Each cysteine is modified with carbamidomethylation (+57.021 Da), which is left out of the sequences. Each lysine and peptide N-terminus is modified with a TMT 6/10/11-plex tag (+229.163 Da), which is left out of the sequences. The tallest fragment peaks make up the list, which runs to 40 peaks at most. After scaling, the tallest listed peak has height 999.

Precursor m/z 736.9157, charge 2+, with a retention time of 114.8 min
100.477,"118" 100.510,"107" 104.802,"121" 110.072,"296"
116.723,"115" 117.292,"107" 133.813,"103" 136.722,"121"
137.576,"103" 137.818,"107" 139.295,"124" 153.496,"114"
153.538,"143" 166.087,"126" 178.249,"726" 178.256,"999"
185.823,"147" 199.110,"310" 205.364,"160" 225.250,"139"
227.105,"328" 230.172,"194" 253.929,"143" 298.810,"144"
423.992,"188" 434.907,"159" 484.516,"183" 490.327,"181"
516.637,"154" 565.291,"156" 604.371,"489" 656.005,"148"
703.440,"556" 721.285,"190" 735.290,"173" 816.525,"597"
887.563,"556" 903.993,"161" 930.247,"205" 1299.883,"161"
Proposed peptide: IFNVLAHPEGF
Probability correct: 99%
Formula: C68[13C]4H106N15[15N]O17 | Explained intensity: 32% | Cleavages seen: 6 of 10 | From protein: Putative cell wall binding repeat 2-containing protein (Dhaf_4506, B8FWK9) | Observed mass: 1471.817 Da | Peptide ends: one end was not made by the enzyme
Assigned peaks: b(5) (816.525); b(4) (703.440); b(6) (887.563); b(3) (604.371); imm. H (110.072); whole tag (230.172); b(2) (490.327); y(1) (166.087)

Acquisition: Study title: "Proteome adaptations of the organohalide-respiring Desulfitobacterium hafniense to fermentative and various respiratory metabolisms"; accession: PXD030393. Sampled organism(s): Desulfitobacterium hafniense DCB-2. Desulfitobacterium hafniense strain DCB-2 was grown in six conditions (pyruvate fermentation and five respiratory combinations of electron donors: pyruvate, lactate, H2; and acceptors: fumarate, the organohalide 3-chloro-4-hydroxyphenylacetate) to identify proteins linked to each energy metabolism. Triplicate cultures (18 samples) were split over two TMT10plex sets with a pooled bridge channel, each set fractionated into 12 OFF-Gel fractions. Sample conditions: strain: DCB-2; material: cells; extract: OFF-Gel peptide fraction; fraction: 04. The enzyme used for digestion was trypsin. Fragment spectra were generated by HCD and measured on Orbitrap Fusion Lumos.